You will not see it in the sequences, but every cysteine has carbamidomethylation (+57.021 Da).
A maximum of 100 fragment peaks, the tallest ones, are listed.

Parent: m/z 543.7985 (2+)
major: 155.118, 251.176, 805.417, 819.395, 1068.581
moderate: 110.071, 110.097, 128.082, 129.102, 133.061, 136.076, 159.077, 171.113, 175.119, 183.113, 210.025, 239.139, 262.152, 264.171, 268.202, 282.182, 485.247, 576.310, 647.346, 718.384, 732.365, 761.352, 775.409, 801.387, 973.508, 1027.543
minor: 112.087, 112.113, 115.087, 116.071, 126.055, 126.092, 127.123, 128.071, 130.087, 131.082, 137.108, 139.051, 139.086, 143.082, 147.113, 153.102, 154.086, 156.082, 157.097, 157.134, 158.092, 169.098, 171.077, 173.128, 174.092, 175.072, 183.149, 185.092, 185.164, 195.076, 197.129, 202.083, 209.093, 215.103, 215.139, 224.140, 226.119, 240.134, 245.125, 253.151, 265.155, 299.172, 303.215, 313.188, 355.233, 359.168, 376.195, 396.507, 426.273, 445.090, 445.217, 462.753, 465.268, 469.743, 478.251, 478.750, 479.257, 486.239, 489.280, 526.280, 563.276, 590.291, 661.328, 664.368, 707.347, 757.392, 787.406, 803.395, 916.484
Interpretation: (+26.02)-KLSEADNRK
Chance of being right: 0.45
Other contenders: another sequence or form (prob. 0.55)
Interpreted peaks: 112.087 is imm. R-NH3, 127.123 is a1, 129.102 is y1-H2O, 130.087 is y1-NH3, 147.113 is y1, 155.118 is b1, 251.176 is b2-NH3, 268.202 is b2, 303.215 is y2, 355.233 is b3, 732.365 is y6, 801.387 is y7-H2O, 819.395 is y7

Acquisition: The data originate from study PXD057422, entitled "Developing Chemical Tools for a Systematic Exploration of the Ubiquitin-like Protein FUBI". The sample was sourced from Homo sapiens. Experimental condition: strain: HEK293T; material: cell lysate pulldown; extract: neutravidin affinity pulldown. Proteins were digested with trypsin. The mass spectrometer was Orbitrap Exploris 480. Note that fragments of known charge are reported as if singly charged.